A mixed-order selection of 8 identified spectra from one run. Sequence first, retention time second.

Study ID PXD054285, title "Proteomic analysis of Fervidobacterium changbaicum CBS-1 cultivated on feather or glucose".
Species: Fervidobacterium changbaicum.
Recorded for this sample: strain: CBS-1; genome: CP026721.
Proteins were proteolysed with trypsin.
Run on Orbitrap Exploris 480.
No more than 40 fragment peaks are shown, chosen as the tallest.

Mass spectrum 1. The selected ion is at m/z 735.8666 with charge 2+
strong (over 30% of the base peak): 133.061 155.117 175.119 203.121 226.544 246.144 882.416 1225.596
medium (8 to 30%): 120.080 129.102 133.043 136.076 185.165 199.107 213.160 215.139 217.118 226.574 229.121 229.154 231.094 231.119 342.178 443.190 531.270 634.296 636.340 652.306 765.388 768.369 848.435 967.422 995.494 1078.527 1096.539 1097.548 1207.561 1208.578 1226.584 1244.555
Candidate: VMETIGHNITELN (99%)
Peak identities: y1 = 133.061, a2 = 203.121, internal-TI = 215.139, y2-17 = 229.121, b2 = 231.119, y2 = 246.144, b4-18 = 443.190, b7 = 768.369, b8 = 882.416, b9 = 995.494, b10-18 = 1078.527, b10 = 1096.539, b10 13C = 1097.548, b11-18 = 1207.561, b11-17 = 1208.578, b11 = 1225.596
Recorded at 59.8 min

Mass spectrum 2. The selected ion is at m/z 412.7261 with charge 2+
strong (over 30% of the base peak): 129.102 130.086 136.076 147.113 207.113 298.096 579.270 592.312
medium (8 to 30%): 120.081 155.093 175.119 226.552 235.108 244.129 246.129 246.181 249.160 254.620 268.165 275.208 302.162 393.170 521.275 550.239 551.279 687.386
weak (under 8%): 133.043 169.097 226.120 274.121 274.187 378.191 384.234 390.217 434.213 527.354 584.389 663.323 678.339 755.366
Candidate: HC(cam)LPAVK (98%)
Peak identities: y1-18 = 129.102, y1-17 = 130.086, imm(C(cam)) = 133.043, y1 = 147.113, y2 = 246.181, b4^2+ = 254.620, internal-PAV = 268.165, b2 = 298.096, b3-18 = 393.170, y5 = 527.354, a5 = 551.279, b5 = 579.270, b6 = 678.339, y6 = 687.386
Recorded at 17.1 min

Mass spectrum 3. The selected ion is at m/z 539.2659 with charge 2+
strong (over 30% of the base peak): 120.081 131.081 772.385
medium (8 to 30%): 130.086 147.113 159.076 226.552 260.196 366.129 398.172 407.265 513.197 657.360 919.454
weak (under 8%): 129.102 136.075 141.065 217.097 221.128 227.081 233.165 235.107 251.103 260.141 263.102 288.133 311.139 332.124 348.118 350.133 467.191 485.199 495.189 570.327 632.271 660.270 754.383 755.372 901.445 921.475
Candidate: GTFDSYFIK (99%)
Peak identities: imm(F) = 120.081, y1-18 = 129.102, y1-17 = 130.086, a2 = 131.081, imm(Y) = 136.075, b2-18 = 141.065, y1 = 147.113, b2 = 159.076, internal-FD-28 = 235.107, internal-SY = 251.103, y2 = 260.196, internal-FD = 263.102, b3-18 = 288.133, internal-YF = 311.139, internal-FDS-18 = 332.124, internal-DSY-18 = 348.118, internal-FDS = 350.133, internal-DSY = 366.129, internal-SYF = 398.172, y3 = 407.265, internal-FDSY = 513.197, y4 = 570.327, y5 = 657.360, y6 = 772.385, y7-18 = 901.445, y7 = 919.454
Recorded at 71.8 min

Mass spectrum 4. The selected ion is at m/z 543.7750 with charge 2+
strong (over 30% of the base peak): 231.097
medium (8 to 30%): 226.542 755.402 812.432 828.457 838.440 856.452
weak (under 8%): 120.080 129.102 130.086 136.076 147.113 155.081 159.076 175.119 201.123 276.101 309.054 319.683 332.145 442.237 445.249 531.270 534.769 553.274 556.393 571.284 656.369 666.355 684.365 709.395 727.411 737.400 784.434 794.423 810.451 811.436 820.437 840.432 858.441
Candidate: EVGREIATPD (99%)
Peak identities: a2 = 201.123, y2 = 231.097, y3 = 332.145, b4 = 442.237, precursor-18^2+ = 534.769, b5-18 = 553.274, b5 = 571.284, a6 = 656.369, b6-18 = 666.355, b6 = 684.365, a7 = 727.411, b7-18 = 737.400, b7 = 755.402, a8 = 828.457, b8-18 = 838.440, b8 = 856.452, y8 = 858.441
Recorded at 28.6 min

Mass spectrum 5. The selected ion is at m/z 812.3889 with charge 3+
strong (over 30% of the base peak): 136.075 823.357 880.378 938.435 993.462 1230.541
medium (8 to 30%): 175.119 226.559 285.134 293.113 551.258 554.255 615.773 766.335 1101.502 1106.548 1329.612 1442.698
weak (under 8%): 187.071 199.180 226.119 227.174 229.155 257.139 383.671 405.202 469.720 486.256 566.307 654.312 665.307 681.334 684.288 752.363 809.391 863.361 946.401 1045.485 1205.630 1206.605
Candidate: HFPAIDAGEYEVIIGGPDSYER (99%)
Peak identities: imm(Y) = 136.075, y1 = 175.119, internal-DA = 187.071, internal-II-28 = 199.180, internal-II = 227.174, a2 = 257.139, b2 = 285.134, internal-EY = 293.113, y6^2+ = 383.671, b8^2+ = 405.202, b9^2+ = 469.720, b10^2+ = 551.258, y4 = 554.255, b5 = 566.307, b11^2+ = 615.773, b12^2+ = 665.307, b6 = 681.334, b7 = 752.363, y6 = 766.335, b8 = 809.391, y7 = 823.357, y8-17 = 863.361, y8 = 880.378, b9 = 938.435, y9 = 993.462, b10 = 1101.502, y10 = 1106.548, b11 = 1230.541, b12 = 1329.612, b13 = 1442.698
Recorded at 85.0 min

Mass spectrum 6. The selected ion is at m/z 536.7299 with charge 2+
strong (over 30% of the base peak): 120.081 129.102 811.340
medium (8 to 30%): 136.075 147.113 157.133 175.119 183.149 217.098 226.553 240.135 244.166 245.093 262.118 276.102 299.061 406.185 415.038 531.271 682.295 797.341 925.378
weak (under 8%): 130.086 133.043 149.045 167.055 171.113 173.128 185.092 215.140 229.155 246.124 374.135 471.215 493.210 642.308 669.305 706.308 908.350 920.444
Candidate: FNEFEC(cam)AR (99%)
Peak identities: imm(F) = 120.081, imm(C(cam)) = 133.043, y1 = 175.119, b2-17 = 245.093, b2 = 262.118, b3-17 = 374.135, y3 = 406.185, y5 = 682.295, y6 = 811.340, y7-17 = 908.350, y7 = 925.378
Recorded at 36.0 min

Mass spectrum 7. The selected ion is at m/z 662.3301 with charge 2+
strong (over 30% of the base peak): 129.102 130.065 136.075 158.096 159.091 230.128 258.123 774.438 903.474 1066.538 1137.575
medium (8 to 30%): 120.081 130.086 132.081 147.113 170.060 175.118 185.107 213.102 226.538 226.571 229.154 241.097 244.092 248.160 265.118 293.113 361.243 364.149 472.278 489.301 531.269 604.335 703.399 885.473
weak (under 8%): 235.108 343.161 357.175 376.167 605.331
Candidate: WAYEAVDQLTK (99%)
Peak identities: y1-18 = 129.102, y1-17 = 130.086, imm(Y) = 136.075, y1 = 147.113, imm(W) = 159.091, a2 = 230.128, internal-AY = 235.108, internal-DQ = 244.092, y2 = 248.160, b2 = 258.123, internal-YE-28 = 265.118, internal-YE = 293.113, internal-VDQ = 343.161, internal-DQL = 357.175, y3 = 361.243, internal-AYE = 364.149, y4-17 = 472.278, y4 = 489.301, y5 = 604.335, y6 = 703.399, y7 = 774.438, y8-18 = 885.473, y8 = 903.474, y9 = 1066.538, y10 = 1137.575
Recorded at 67.0 min

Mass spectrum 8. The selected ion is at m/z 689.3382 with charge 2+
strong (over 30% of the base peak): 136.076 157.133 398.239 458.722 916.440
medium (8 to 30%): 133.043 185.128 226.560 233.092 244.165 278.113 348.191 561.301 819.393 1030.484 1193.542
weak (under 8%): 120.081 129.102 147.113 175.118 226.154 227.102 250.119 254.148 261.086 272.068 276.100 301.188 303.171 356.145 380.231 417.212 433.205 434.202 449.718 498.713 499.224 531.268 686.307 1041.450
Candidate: ALYNPEEYPGPK (99%)
Peak identities: y1-18 = 129.102, imm(Y) = 136.076, y1 = 147.113, a2 = 157.133, b2 = 185.128, y2-18 = 226.154, internal-PE = 227.102, y2 = 244.165, internal-YN-28 = 250.119, internal-YN = 278.113, y3 = 301.188, b3 = 348.191, internal-PEE = 356.145, y4-18 = 380.231, y4 = 398.239, y8-18^2+ = 449.718, y8^2+ = 458.722, y5 = 561.301, y7 = 819.393, y8 = 916.440, y9 = 1030.484, y10 = 1193.542
Recorded at 51.9 min